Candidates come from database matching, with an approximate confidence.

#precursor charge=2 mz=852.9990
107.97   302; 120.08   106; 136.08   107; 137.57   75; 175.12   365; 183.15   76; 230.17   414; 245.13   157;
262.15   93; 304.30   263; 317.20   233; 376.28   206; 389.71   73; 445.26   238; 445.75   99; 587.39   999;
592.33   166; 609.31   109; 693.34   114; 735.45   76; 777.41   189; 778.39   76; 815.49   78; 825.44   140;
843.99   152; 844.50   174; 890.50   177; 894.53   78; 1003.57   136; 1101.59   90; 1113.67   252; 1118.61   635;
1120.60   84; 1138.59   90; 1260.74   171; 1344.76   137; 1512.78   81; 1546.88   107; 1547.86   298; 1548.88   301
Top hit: (+229.16)-SQFGQILDILVSR, 0.99
Elemental formula: C74[13C]4H130N19[15N]O22
Calculated monoisotopic mass: 1703.9773 Da
Precursor error: +3.6 ppm
Share of listed intensity explained: 64%
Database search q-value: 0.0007
Precursor neutral mass: 1703.983 Da
Stretches of unproven order: G4-Q5
Explained peaks:
107.97   302 unassigned; 120.08   106 F immonium; 136.08   107 unassigned; 137.57   75 unassigned; 175.12   365 y1; 183.15   76 unassigned; 230.17   414 tag ion; 245.13   157 y2-NH3;
262.15   93 y2; 304.30   263 unassigned; 317.20   233 b1; 376.28   206 unassigned; 389.71   73 unassigned; 445.26   238 b2; 445.75   99 unassigned; 587.39   999 y5;
592.33   166 b3; 609.31   109 unassigned; 693.34   114 unassigned; 735.45   76 unassigned; 777.41   189 b5; 778.39   76 unassigned; 815.49   78 y7; 825.44   140 unassigned;
843.99   152 precursor-H2O++; 844.50   174 precursor-NH3++; 890.50   177 b6; 894.53   78 unassigned; 1003.57   136 b7; 1101.59   90 b8-NH3; 1113.67   252 y10; 1118.61   635 b8;
1120.60   84 unassigned; 1138.59   90 unassigned; 1260.74   171 y11; 1344.76   137 b10; 1512.78   81 unassigned; 1546.88   107 unassigned; 1547.86   298 unassigned; 1548.88   301 unassigned

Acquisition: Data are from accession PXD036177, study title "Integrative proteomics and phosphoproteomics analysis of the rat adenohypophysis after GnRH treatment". Species of origin: Rattus norvegicus. Sample conditions: material: adenohypophysis; multiplexed conditions: negative control and GnRH (gonadorelin) treated. Cleaved with trypsin. Setup: Q Exactive HF, HCD.